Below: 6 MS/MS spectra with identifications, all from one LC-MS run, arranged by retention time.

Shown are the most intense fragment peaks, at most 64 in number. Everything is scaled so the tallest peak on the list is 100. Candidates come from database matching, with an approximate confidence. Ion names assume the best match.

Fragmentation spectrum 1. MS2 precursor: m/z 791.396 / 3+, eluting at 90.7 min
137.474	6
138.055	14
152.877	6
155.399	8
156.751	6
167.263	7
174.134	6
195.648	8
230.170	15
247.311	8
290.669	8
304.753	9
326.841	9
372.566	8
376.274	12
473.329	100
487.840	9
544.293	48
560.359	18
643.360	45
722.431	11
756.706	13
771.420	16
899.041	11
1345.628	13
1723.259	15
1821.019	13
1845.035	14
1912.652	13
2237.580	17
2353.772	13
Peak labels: y2 473.329 | b3 544.293 | b4 643.360 | y3 560.359 | b5 771.420 | cleaved tag 230.170 | y1 376.274
Sequence: (+229.16)-AQDVQQSTDADTEGHSPK(+229.16)
Probability correct: 90%
Intensity explained: 51%
Protein: Fibronectin type III domain-containing protein 1 (FNDC1, Q4ZHG4)
Protein positions: 949-966
Organism: Homo sapiens
Stretches of unproven order: A1-D3, Q6-H15

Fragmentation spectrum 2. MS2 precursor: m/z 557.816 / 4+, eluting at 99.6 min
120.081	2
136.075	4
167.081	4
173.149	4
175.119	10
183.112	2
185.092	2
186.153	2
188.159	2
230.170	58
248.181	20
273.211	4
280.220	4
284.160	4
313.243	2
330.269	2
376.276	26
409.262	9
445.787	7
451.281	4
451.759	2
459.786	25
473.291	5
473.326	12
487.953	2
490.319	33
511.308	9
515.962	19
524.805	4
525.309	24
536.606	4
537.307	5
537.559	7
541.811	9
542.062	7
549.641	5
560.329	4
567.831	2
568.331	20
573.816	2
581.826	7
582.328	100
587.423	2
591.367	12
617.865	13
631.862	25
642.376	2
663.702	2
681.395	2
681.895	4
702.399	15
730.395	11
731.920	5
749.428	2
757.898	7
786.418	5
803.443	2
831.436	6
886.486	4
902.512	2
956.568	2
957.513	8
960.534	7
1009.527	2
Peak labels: b6^2 582.328 | cleaved tag 230.170 | y2 490.319 | y1 376.276 | b4^2 459.786 | b7^2 631.862 | b5^2 525.309 | y4-18 702.399 | y3 591.367 | b3^2 409.262 | p-64^4 541.811 | p-64^4 M+1 542.062 | y2-17 473.291 | b8^2 681.395 | y6-64 902.512 | b6-17^2 573.816 | y5-64 803.443 | b1 587.423
Sequence: (+229.16)-K(+229.16)TETMNVVM(+15.99)ETNK(+229.16)
Probability correct: 90%
Intensity explained: 58%
Protein: Nucleoprotein TPR (TPR, P12270)
Protein positions: 1265-1277
Organism: Homo sapiens
Stretches of unproven order: T2-E3, M9-E10

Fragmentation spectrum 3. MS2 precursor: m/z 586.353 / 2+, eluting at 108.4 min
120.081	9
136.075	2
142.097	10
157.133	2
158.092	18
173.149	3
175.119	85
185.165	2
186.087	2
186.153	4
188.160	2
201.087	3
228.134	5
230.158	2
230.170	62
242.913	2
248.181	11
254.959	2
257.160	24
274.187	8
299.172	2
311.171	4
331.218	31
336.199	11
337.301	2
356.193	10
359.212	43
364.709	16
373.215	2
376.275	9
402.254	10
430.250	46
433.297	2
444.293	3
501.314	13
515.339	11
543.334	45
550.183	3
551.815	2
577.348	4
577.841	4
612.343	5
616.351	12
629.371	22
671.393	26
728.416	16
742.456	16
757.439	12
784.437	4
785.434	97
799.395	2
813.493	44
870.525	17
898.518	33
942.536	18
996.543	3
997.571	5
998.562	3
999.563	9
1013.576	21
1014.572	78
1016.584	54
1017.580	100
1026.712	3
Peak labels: b6 785.434 | y1 175.119 | cleaved tag 230.170 | b2 430.250 | b3 543.334 | y8 813.493 | b1 359.212 | b7 898.518 | a1 331.218 | b4 671.393 | y2-17 257.160 | y6 629.371 | y1-17 158.092 | a7 870.525 | b5 728.416 | y7 742.456 | y5 501.314 | a6 757.439 | a3 515.339 | IQGG internal 356.193 | a2 402.254 | y2 274.187 | GGI internal 228.134 | y6-17 612.343 | p-18^2 577.348 | p-17^2 577.841 | y4 444.293 | QG internal 186.087 | IQG internal 299.172
Sequence: (+229.16)-EAIQGGIVR
Probability correct: 99%
Intensity explained: 63%
Protein: Platelet endothelial cell adhesion molecule (PECAM1, P16284)
Protein positions: 141-149
Organism: Homo sapiens
Stretches of unproven order: none

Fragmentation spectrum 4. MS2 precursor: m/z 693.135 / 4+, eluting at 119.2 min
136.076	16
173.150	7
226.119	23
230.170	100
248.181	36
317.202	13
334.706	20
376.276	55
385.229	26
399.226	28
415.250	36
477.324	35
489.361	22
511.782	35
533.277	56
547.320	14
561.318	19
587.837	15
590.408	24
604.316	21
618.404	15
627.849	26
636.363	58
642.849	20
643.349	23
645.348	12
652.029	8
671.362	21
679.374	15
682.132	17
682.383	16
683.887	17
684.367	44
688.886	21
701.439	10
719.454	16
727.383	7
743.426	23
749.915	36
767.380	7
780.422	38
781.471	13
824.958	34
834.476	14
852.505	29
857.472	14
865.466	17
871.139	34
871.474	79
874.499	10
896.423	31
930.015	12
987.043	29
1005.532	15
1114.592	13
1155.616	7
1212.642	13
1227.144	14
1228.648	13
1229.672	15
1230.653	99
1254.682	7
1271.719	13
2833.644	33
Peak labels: cleaved tag 230.170 | y9^2 636.363 | y1 376.276 | b16^3 684.367 | b5-17 780.422 | b2 415.250 | b11^2 749.915 | b7^2 511.782 | y2 477.324 | y12^2 824.958 | y15^2 987.043 | b5^2 399.226 | y9-17^2 627.849 | y3 590.408 | QP internal 226.119 | y11^2 743.426 | b9^2 M+1 643.349 | p-17^4 688.886 | b9^2 642.849 | b4^2 334.706 | b8^2 561.318 | y4 719.454 | imm Y 136.076 | y8^2 587.837 | b7-17 1005.532 | y5 834.476 | y9 1271.719 | y14-17^2 930.015 | y4-18 701.439 | y13^2 874.499 | y9-17 1254.682 | b17^3 727.383
Sequence: (+229.16)-GQPREPQVYTLPPSRDELTK(+229.16)
Probability correct: 99%
Intensity explained: 54%
Stretches of unproven order: G1-Q2, P3-R4, P6-Q7, T10-L11, P13-R15

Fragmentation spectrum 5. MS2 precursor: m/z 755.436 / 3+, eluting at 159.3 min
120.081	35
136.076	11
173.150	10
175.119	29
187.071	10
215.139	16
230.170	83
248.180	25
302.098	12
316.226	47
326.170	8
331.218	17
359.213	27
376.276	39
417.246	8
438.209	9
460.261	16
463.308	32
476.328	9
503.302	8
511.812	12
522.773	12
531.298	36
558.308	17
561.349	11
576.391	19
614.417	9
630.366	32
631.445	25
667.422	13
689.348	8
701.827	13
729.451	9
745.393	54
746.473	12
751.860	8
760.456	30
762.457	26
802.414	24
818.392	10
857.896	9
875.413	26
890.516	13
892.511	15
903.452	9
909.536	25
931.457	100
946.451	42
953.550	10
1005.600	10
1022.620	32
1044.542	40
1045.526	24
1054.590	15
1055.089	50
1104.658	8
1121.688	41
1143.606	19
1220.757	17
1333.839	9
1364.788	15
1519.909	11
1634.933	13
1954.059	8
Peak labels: b7 931.457 | cleaved tag 230.170 | b5 745.393 | y3^2 316.226 | y7 1121.688 | b8 1044.542 | b3 531.298 | b4 630.366 | y6 1022.620 | y11^2 760.456 | y1 175.119 | b1 359.213 | y3 631.445 | y5 909.536 | b6 802.414 | b9 1143.606 | a1 331.218 | y8 1220.757 | b2 460.261 | y5-17 892.511 | y9^2 667.422 | y12 1634.933 | y4 746.473 | DGE internal 302.098 | y6^2 511.812 | y7^2 561.349 | imm Y 136.076 | y11 1519.909 | y15^2 953.550 | y6-17 1005.600 | GE internal 187.071 | y9 1333.839 | y3-17 614.417 | y4-17 729.451 | a3 503.302 | y7-17 1104.658
Sequence: (+229.16)-ETAVDGELVVLYDVK(+229.16)R
Probability correct: 99%
Intensity explained: 63%
Protein: Inter-alpha-trypsin inhibitor heavy chain H2 (ITIH2, P19823)
Protein positions: 266-281
Organism: Homo sapiens
Stretches of unproven order: V14-K15

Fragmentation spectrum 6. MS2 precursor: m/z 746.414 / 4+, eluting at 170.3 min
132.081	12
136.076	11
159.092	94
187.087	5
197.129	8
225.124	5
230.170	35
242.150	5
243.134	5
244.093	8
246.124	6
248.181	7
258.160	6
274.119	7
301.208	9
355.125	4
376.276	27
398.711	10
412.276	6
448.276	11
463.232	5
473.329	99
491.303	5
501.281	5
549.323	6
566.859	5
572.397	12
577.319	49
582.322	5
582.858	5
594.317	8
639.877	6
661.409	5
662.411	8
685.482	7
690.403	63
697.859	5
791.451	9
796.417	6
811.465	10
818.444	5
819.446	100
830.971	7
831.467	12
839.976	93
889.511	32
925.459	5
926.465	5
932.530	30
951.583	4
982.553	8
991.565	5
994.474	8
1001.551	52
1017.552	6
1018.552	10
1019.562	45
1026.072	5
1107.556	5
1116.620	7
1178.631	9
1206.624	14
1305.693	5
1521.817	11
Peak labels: b5 819.446 | y2 473.329 | imm W 159.092 | y13^2 839.976 | b4 690.403 | b7-18 1001.551 | b3 577.319 | b7 1019.562 | cleaved tag 230.170 | y14^2 889.511 | b6 932.530 | y1 376.276 | y3 572.397 | y13-17^2 831.467 | b2 448.276 | y12^2 811.465 | b1 301.208 | a5 791.451 | VP internal 197.129 | a4 662.411 | y15^2 982.553 | SW internal 274.119 | y13-18^2 830.971 | y4 685.482 | y9^2 639.877 | y16-17^2 1017.552 | a3 549.323 | SW-28 internal 246.124 | a7 991.565 | y8^2 582.858 | EL internal 243.134 | y16^2 1026.072 | EL-18 internal 225.124 | y6 951.583
Sequence: (+229.16)-AFELELSWVGELTNGRHEIVPK(+229.16)
Probability correct: 99%
Intensity explained: 81%
Protein: Proteasome subunit alpha type-3 (PSMA3, P25788)
Protein positions: 209-230
Organism: Homo sapiens
Stretches of unproven order: E11-T13, G15-R16, H17-E18

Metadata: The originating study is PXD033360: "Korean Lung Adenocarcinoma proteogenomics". Taxonomy: Homo sapiens. Conditions of this sample: material: lung tissue; clinical group: never-smoker lung adenocarcinoma without EGFR or ALK alteration; extract: tryptic peptides, high-pH reversed-phase fraction, global proteome; fraction: 9. Digestion: trypsin. Mass spectrometer: Q Exactive. Fragmentation method: HCD.